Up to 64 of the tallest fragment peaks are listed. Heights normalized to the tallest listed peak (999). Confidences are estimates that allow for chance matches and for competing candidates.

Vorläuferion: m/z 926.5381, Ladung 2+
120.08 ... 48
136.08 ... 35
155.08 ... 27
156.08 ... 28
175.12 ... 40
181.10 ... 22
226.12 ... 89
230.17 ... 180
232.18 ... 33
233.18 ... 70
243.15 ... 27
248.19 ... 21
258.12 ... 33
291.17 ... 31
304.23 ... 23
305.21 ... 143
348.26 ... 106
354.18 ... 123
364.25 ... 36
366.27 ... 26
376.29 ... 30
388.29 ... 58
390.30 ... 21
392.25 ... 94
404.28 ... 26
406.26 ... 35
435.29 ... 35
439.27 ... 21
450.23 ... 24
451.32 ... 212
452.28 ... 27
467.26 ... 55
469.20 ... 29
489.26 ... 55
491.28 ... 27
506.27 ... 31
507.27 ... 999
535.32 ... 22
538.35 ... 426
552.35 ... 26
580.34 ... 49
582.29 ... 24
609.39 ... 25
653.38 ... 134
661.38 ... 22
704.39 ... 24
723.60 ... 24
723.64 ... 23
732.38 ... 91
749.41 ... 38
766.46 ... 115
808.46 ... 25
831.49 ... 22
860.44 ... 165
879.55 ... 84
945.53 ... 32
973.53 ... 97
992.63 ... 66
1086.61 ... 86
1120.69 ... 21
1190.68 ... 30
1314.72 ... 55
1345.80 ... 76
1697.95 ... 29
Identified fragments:
451.32,y_1 +K[TMTpro]
538.35,y_2 +S
653.38,y_3 +D
766.46,y_4 +L
879.55,y_5 +L
992.63,y_6 +L
1120.69,y_7 +Q
1345.80,y_9 +PQ
392.25,b_1 +[TMTpro]-S
507.27,b_2 +D
732.38,b_4 +PQ
860.44,b_5 +Q
973.53,b_6 +L
1086.61,b_7 +L
1314.72,b_9 +LD
489.26,b_2-H2O
364.25,a_1
704.39,a_4
945.53,a_6
226.12,int. PQ
354.18,int. PQQ
467.26,int. PQQL
469.20,int. DPQQ
580.34,int. PQQLL
305.21,cleaved tag
Top candidate: [TMTpro]-SDPQQLLLDSK[TMTpro]
How sure: almost certain, 99%
Intensity explained: 71%
Cleavages seen: 9 of 10
Protein: Unconventional myosin-Vb (Myo5b, P70569)
Protein's organism: Rattus norvegicus
Precursor neutral mass: 1851.062 Da
Residues the ladder does not order: P3-Q4

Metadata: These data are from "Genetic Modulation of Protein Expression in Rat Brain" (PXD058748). The sample was obtained from Rattus norvegicus. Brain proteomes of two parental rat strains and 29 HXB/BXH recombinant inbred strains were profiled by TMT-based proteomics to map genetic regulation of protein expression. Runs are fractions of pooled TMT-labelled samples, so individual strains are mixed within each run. Digestion protease: trypsin. Acquisition: HCD on Orbitrap Fusion.